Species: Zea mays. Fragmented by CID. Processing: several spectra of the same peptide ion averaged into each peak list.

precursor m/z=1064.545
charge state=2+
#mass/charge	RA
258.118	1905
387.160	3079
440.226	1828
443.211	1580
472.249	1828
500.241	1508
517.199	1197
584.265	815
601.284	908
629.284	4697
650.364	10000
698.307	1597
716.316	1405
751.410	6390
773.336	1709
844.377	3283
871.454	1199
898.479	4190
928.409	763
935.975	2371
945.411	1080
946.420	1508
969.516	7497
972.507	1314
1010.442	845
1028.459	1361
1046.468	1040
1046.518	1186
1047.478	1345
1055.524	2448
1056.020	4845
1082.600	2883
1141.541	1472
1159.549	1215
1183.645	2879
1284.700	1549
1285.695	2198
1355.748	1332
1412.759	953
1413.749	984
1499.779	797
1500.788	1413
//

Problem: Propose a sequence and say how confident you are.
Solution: WAELESGATTIAFTPLHQR
Estimated confidence: 0.95

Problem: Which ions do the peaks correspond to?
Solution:
y3: 440.226
y5: 650.364
y6: 751.410
y7: 898.479
y8: 969.516
y9: 1082.600
y10: 1183.645
y11: 1284.700
y12: 1355.748
y13: 1412.759
y14: 1499.779
y16++: 871.454
y17++: 935.975
b2: 258.118
b3: 387.160
b4: 500.241
b5: 629.284
b6: 716.316
b7: 773.336
b8: 844.377
b9: 945.411
b10: 1046.468
b11: 1159.549
b6-H2O: 698.307
b10-H2O: 1028.459
b11-H2O: 1141.541
a4: 472.249
a5: 601.284
precursor-H2O++: 1055.524
precursor-NH3++: 1056.020
internal AELE: 443.211
b10 13C: 1047.478
y11 13C: 1285.695
y13 13C: 1413.749
y14 13C: 1500.788

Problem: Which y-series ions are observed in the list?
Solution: y3, y5, y6, y7, y8, y9, y10, y11, y12, y13, y14, y16 and y17.

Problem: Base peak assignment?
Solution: That peak, m/z 650.364, is y5: the last 5 residues (PLHQR), charge 1+.

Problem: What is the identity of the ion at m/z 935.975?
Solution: It is y17++ at m/z 935.975: the last 17 residues (ELESGATTIAFTPLHQR), charge 2+.